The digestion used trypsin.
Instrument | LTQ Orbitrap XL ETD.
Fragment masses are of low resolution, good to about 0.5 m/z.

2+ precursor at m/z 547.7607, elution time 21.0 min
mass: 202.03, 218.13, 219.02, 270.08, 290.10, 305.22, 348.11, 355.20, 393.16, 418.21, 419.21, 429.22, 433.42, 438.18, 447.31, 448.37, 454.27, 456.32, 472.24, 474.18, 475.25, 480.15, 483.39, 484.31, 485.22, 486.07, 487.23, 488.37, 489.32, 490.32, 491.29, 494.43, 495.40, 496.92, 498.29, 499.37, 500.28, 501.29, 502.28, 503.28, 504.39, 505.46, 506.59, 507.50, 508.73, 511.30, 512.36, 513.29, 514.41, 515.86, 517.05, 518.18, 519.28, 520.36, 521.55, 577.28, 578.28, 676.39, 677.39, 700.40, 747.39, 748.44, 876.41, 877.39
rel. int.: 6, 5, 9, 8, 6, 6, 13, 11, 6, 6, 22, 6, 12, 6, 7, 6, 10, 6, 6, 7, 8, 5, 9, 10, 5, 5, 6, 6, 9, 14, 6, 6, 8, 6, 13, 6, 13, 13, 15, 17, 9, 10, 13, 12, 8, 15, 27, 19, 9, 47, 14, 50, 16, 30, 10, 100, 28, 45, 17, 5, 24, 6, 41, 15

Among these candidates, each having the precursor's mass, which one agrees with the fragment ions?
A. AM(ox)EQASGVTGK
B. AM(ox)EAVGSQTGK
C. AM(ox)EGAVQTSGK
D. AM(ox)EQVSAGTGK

Answer: B, AM(ox)EAVGSQTGK. Compare the matched b and y ions: 6 for A, 12 for B, 6 for C and 8 for D.

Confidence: 99%
Assigned peaks:
219.02,b2
305.22,y3
348.11,b3
419.21,b4
500.28,b5-H2O
502.28,y5-H2O
503.28,y5-NH3 or y10-H2O++
512.36,y10++
518.18,b5
519.28,b5 isotope
520.36,y5
521.55,y5 isotope
577.28,y6
578.28,y6 isotope
676.39,y7
677.39,y7 isotope
747.39,y8
748.44,y8 isotope
876.41,y9
877.39,y9 isotope